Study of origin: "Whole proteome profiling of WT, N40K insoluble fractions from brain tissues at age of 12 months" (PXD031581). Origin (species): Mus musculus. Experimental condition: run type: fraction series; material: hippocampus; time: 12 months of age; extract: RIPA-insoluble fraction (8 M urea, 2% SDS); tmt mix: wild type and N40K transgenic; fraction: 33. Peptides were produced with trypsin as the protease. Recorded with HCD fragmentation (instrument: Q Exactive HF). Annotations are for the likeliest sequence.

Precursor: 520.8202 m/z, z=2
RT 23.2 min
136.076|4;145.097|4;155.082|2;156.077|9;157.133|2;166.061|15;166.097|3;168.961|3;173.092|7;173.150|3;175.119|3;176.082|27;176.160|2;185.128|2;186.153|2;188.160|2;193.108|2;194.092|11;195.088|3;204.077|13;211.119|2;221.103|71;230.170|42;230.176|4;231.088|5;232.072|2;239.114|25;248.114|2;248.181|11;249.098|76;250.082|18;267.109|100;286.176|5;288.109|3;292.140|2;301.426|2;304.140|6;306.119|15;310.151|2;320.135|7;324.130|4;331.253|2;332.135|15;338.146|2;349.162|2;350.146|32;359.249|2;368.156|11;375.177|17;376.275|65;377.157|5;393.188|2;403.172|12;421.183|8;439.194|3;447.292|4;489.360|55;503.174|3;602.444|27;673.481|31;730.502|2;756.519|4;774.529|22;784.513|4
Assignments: {"267.11": "b2", "249.10": "b2-H2O", "376.28": "y1", "489.36": "y2", "230.17": "tag ion", "350.15": "b3-H2O", "673.48": "y4", "602.44": "y3", "239.11": "a2", "774.53": "y5", "368.16": "b3", "421.18": "b4-H2O", "173.09": "internal TA", "286.18": "internal TAL", "756.52": "y5-H2O", "145.10": "internal TA-CO", "447.29": "y6-H2O 2+", "439.19": "b4", "359.25": "y1-NH3", "292.14": "internal HTA-H2O", "185.13": "internal AL", "155.08": "internal TA-H2O", "157.13": "internal AL-CO", "310.15": "internal HTA"}
Interpretation: EHTALLK[+229.1629]
Confidence: confident
Other contenders: n/a
PTMs: a TMT 6/10/11-plex tag on K7
Chemical formula: C44[13C]4H82N11[15N]O13
Theoretical neutral mass: 1039.6229 Da
Explained intensity: 62%
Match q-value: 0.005
Protein: Large ribosomal subunit protein eL33 (Rpl35a, O55142)
Residues: 23-29
Order not shown by the fragments: E1-H2